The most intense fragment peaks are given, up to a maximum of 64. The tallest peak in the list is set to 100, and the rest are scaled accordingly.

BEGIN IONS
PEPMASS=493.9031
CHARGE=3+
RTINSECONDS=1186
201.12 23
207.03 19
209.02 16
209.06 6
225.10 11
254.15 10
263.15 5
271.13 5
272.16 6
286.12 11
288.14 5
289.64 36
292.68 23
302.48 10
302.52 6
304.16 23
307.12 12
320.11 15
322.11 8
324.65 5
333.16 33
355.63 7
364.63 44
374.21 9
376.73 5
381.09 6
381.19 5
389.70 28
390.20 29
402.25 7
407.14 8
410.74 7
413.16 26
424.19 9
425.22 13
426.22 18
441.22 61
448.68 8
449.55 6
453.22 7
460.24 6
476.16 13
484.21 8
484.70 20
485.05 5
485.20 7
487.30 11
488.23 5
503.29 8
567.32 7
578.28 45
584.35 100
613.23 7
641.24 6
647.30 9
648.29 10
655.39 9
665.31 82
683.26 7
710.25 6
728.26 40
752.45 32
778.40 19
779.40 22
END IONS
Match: RPC[+119.0041]HDPAPLQAR (0.85)
Formula: C60H98N22O18S2 | Mass error: +0.3 ppm | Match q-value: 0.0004 | From protein: Fibroblast growth factor-binding protein 3 (FGFBP3, Q8TAT2) | Location: 122-133 | Organism: Homo sapiens | Observed mass: 1478.687 Da
Fragment annotation: 374.21 y3 | 487.30 y4 | 584.35 y5 | 292.68 y5(2+) | 655.39 y6 | 752.45 y7 | 376.73 y7(2+) | 613.23 b4 | 307.12 b4(2+) | 728.26 b5 | 364.63 b5(2+) | 413.16 b6(2+) | 448.68 b7(2+) | 567.32 y5-NH3 | 710.25 b5-H2O | 355.63 b5-H2O(2+) | 488.23 precursor-NH3(3+)

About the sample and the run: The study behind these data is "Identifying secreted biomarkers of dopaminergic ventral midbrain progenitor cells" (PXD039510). Organism(s): Homo sapiens. Sample details: method: label-free LC-MS/MS, Q Exactive HF-X. The sample was digested using trypsin. The peptide ions were fragmented by HCD.